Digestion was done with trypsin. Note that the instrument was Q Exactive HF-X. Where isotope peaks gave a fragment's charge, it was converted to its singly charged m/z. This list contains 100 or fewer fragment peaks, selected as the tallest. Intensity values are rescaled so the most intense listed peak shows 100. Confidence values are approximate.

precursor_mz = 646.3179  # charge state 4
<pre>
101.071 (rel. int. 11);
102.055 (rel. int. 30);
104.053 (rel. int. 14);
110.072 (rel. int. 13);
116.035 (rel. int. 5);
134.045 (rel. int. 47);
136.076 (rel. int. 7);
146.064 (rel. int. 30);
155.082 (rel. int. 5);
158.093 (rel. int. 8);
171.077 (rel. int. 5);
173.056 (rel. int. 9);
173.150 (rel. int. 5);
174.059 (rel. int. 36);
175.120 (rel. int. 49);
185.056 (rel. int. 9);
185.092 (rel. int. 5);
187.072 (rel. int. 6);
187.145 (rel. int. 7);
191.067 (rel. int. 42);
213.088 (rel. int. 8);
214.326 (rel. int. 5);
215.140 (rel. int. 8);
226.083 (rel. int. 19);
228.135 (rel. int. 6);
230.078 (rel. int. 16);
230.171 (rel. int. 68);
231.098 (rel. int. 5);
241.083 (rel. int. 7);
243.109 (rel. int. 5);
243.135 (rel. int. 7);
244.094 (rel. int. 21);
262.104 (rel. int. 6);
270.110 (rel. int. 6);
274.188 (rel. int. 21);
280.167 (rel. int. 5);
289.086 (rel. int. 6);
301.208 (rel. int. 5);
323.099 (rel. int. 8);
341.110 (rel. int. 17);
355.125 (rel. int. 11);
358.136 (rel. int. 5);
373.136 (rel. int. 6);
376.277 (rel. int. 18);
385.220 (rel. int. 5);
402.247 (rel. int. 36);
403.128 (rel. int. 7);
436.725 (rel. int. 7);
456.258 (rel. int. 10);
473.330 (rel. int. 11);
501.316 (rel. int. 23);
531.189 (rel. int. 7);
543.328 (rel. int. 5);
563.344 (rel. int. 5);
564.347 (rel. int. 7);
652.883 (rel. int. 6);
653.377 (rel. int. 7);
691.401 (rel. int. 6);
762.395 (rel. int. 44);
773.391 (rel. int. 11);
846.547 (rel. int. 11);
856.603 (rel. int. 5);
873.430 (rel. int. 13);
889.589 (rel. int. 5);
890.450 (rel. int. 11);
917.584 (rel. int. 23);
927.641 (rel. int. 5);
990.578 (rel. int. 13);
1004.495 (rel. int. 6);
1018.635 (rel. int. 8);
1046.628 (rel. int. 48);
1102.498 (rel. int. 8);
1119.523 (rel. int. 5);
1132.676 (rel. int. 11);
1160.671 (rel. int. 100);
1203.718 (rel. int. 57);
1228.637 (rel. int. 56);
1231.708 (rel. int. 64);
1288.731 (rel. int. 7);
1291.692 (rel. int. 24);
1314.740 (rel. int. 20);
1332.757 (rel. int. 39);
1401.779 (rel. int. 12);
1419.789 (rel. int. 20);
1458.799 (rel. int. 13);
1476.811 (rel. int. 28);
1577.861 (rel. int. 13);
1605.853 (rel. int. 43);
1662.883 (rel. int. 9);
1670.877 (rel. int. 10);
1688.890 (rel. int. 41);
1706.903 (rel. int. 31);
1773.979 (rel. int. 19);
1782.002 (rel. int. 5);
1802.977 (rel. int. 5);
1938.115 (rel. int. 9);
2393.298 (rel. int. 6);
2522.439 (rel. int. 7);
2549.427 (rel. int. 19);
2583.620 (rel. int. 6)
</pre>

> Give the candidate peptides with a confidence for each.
{"(+229.16)-ASK(+229.16)TAENATSGETLEENEAGD": "99%"}

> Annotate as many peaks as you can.
- b(7)+, 1160.671
- whole tag, 230.171
- b(8)+, 1231.708
- a(8)+, 1203.718
- b(6)+, 1046.628
- y(1)+, 134.045
- b(12)+, 1605.853
- y(2)+, 191.067
- b(13)-H2O+, 1688.890
- b(9)+, 1332.757
- b(13)+, 1706.903
- E immonium, 102.055
- b(11)+, 1476.811
- b(5)+, 917.584
- y(3)-H2O+, 244.094
- b(9)-H2O+, 1314.740
- b(10)+, 1419.789
- a(12)+, 1577.861
- b(11)-H2O+, 1458.799
- b(10)-H2O+, 1401.779
- b(4)+, 846.547
- a(7)+, 1132.676
- y(2)-H2O+, 173.056
- a(6)+, 1018.635
- y(4)-H2O+, 373.136
- y(3)+, 262.104
- a(5)+, 889.589
- y(1)-H2O+, 116.035
- b(1)+, 301.208

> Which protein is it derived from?
Proliferation-associated protein 2G4 (PA2G4, Q9UQ80), residues 374 to 394.

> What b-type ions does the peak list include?
b1, b4, b5, b6, b7, b8, b9, b10, b11, b12 and b13.

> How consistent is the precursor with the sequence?
Referenced to the computed m/z of 646.3172, the error is +1.1 ppm.